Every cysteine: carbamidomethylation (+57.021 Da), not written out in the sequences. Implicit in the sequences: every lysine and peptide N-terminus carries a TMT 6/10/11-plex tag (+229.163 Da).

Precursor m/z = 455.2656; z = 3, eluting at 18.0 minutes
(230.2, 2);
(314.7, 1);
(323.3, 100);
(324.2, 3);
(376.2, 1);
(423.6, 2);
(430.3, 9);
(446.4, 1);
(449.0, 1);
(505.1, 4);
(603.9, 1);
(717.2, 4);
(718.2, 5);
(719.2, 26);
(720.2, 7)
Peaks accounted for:
718.2 → y6
505.1 → a3
Candidate sequences:
- TDSLFVLPSR, 0.60

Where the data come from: Source species: Homo sapiens. Experimental condition: material: cultured cells (cell lysate); medium: RPMI with 10% FBS. The digestion used trypsin. The spectra come from Orbitrap Fusion Lumos, and fragmentation was by CID. Fragment tolerance: 0.5 m/z.